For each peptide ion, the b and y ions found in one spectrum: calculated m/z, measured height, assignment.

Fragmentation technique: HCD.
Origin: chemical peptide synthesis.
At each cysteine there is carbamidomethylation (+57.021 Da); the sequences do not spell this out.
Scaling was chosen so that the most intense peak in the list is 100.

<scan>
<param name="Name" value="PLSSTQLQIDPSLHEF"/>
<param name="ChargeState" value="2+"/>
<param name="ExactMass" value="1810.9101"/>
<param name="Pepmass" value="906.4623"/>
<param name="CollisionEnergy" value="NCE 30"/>
<mz>1601.781 1514.749 1427.717 1326.669 801.394 727.398 614.314 599.809 486.256 385.208 298.176 211.144</mz>
<ab>17 3 12 27 3 42 14 3 29 29 78 100</ab>
<assignment>"y14" "y13" "y12" "y11" "y14^2+" "b7" "b6" "y10^2+" "b5" "b4" "b3" "b2"</assignment>
</scan>

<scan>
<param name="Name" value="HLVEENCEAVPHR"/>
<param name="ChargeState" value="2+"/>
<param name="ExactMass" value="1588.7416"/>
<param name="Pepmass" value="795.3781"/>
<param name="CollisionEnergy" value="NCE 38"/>
<mz>1452.690 1339.606 1240.537 1181.526 1111.495 1082.457 1011.420 982.452 868.409 722.347 708.379 608.304 579.336 508.299 479.261 409.231 350.219 312.178 251.150 175.119</mz>
<ab>20 74 40 3 22 6 3 19 9 2 7 2 16 7 8 51 14 3 100 29</ab>
<assignment>"y12" "y11" "y10" "b10" "y9" "b9" "b8" "y8" "y7" "b6" "y6" "b5" "y5" "y4" "b4" "y3" "b3" "y2" "b2" "y1"</assignment>
</scan>

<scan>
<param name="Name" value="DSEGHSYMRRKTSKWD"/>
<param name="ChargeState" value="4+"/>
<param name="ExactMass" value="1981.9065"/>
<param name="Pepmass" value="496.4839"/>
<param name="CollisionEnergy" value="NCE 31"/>
<mz>832.402 826.410 797.899 729.370 685.854 623.300 617.297 594.290 555.271 551.276 532.268 486.582 448.219 320.124 203.066 134.045</mz>
<ab>1 2 1 8 1 29 11 74 3 100 17 8 1 6 14 7</ab>
<assignment>"b14^2+" "y13^2+" "y12^2+" "y11^2+" "y10^2+" "y15^3+" "b15^3+" "y14^3+" "b14^3+" "y13^3+" "y12^3+" "y11^3+" "y3" "y2" "b2" "y1"</assignment>
</scan>

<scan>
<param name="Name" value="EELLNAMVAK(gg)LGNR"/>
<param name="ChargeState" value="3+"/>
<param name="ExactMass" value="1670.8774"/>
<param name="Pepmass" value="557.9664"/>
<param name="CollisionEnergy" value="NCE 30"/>
<mz>1002.551 871.511 772.442 701.405 670.341 650.861 594.319 537.298 501.779 459.267 436.259 386.725 351.206 346.183 289.162 259.092 175.119</mz>
<ab>32 80 100 76 15 29 45 30 17 80 18 48 25 73 10 24 11</ab>
<assignment>"y8" "y7" "y6" "y5" "b6" "y11^2+" "y10^2+" "y9^2+" "y8^2+" "y4" "y7^2+" "y6^2+" "y5^2+" "y3" "y2" "b2" "y1"</assignment>
</scan>

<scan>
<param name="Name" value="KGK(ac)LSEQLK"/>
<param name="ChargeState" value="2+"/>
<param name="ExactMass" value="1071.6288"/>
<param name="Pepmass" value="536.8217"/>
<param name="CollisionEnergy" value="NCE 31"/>
<mz>944.541 926.531 887.520 813.446 717.414 685.388 604.330 556.345 517.298 469.313 463.769 444.263 407.227 388.255 356.229 343.198 260.197 186.124 147.113</mz>
<ab>100 42 20 59 30 31 32 9 7 21 1 4 6 12 16 4 31 6 54</ab>
<assignment>"y8" "b8" "y7" "b7" "y6" "b6" "y5" "b5" "y4" "b4" "b8^2+" "y7^2+" "b7^2+" "y3" "b3" "b6^2+" "y2" "b2" "y1"</assignment>
</scan>

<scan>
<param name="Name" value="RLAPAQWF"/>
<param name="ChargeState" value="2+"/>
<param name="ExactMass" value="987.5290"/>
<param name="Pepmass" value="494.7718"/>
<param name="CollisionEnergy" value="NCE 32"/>
<mz>823.457 637.378 509.319 412.232 352.166 341.230 270.192 255.163 219.645 166.086</mz>
<ab>10 100 27 1 8 17 1 2 3 16</ab>
<assignment>"b7" "b6" "b5" "b7^2+" "y2" "b3" "b2" "b5^2+" "b4^2+" "y1"</assignment>
</scan>

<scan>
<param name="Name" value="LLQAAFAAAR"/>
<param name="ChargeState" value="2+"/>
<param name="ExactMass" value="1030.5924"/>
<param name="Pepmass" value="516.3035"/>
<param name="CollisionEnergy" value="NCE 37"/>
<mz>918.516 805.432 677.373 606.336 535.299 426.271 388.230 355.234 317.193 268.153 246.156 227.175 175.119</mz>
<ab>7 83 100 69 48 3 39 10 18 2 6 20 26</ab>
<assignment>"y9" "y8" "y7" "y6" "y5" "b4" "y4" "b3" "y3" "y5^2+" "y2" "b2" "y1"</assignment>
</scan>

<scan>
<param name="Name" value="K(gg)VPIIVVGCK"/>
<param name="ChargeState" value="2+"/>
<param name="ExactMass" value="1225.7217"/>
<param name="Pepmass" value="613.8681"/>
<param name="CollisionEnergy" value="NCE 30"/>
<mz>984.591 885.523 788.470 675.386 562.302 463.233 443.265 364.165 342.214 307.143</mz>
<ab>2 100 2 6 5 6 6 5 23 1</ab>
<assignment>"y9" "y8" "y7" "y6" "y5" "y4" "y8^2+" "y3" "b2" "y2"</assignment>
</scan>

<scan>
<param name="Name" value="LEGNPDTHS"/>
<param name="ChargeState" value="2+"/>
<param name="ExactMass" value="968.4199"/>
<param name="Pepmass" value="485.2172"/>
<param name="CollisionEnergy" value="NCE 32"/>
<mz>856.343 727.301 670.279 556.236 459.183 414.198 344.156 300.155 278.622 243.134 243.109</mz>
<ab>29 76 9 100 8 6 41 10 14 61 41</ab>
<assignment>"y8" "y7" "y6" "y5" "y4" "b4" "y3" "b3" "y5^2+" "b2" "y2"</assignment>
</scan>

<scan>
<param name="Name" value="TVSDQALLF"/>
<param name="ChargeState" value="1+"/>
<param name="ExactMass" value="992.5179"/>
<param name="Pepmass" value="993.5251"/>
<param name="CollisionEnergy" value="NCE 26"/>
<mz>828.446 793.409 715.362 602.278 591.350 531.241 463.292 403.182 288.155 279.170 201.123</mz>
<ab>61 14 100 84 11 23 2 9 2 4 5</ab>
<assignment>"b8" "y7" "b7" "b6" "y5" "b5" "y4" "b4" "b3" "y2" "b2"</assignment>
</scan>

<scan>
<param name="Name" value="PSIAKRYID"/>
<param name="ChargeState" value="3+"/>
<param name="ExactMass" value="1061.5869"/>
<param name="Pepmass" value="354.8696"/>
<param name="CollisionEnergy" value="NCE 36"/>
<mz>878.509 765.425 694.388 653.409 566.293 483.274 439.758 408.740 383.216 369.213 347.698 327.208 298.176 249.158 247.129 185.092 134.045</mz>
<ab>2 100 28 2 24 2 3 1 11 3 4 9 8 13 4 30 43</ab>
<assignment>"y7" "y6" "y5" "b6" "y4" "y8^2+" "y7^2+" "b7^2+" "y6^2+" "b4" "y5^2+" "b6^2+" "b3" "b5^2+" "y2" "b2" "y1"</assignment>
</scan>